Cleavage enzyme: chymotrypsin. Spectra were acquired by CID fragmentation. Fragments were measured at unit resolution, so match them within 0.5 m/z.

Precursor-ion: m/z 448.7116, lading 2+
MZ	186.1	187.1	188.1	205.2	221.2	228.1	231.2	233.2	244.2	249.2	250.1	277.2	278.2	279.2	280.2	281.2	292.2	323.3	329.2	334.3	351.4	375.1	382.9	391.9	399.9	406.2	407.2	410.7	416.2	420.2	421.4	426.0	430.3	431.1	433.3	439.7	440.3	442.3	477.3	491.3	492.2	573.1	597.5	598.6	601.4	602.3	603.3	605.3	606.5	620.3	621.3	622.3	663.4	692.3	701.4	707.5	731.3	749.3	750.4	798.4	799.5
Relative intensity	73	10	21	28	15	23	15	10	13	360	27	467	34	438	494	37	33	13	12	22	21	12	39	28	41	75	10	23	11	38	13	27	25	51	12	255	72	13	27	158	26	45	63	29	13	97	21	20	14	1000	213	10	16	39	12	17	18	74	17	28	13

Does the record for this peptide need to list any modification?
Nope.

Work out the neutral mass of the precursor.
In daltons, 895.409, from (m/z − 1.00728) × 2.

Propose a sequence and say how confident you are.
FEEAKSW
Probability correct: 0.99

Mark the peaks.
205.2 [y1] | 292.2 [y2] | 420.2 [y3] | 491.3 [y4] | 620.3 [y5] | 749.3 [y6] | 277.2 [b2] | 406.2 [b3] | 477.3 [b4] | 692.3 [b6] | 602.3 [y5-H2O] | 249.2 [a2] | 439.7 [p-H2O++] | 407.2 [b3 13C] | 421.4 [y3 13C] | 492.2 [y4 13C] | 621.3 [y5 13C] | 750.4 [y6 13C]

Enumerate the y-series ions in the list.
y1, y2, y3, y4, y5 and y6.

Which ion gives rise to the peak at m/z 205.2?
mz=205.2; ion=y1; description=the last residue (W), charge 1+

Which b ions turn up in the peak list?
b2, b3, b4 and b6.